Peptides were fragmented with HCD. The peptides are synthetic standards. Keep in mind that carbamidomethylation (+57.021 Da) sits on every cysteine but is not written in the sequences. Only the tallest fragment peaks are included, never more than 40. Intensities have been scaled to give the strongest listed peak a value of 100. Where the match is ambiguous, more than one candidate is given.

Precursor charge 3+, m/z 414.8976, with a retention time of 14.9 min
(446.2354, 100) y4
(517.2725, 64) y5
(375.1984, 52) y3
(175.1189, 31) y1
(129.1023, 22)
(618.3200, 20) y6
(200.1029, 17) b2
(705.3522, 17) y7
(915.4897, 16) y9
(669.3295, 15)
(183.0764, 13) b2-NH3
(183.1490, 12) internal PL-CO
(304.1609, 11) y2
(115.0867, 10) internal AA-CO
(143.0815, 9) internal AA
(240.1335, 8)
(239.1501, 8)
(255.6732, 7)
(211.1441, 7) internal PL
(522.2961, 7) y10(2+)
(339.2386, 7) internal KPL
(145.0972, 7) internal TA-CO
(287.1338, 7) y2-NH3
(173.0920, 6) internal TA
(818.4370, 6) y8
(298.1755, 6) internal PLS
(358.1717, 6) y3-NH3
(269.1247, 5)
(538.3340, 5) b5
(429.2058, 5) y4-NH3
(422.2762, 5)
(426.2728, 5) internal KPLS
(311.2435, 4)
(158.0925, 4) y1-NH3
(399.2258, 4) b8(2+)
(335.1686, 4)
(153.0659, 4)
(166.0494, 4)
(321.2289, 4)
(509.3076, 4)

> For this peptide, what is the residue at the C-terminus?
Arginine (R)

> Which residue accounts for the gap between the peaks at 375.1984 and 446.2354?
They sit 71.0370 apart, and that matches alanine (A) (residue mass 71.0371).

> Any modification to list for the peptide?
No, nothing to report.

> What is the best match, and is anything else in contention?
AQKPLSTAAAER - 99%

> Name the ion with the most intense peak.
What appears at m/z 446.2354 is y4, namely the last 4 residues (AAER), charge 1+.

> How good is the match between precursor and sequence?
theoretical_mz=414.8982; error=-1.5 ppm.

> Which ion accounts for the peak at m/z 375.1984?
m/z 375.1984 = y3; the last 3 residues (AER), charge 1+.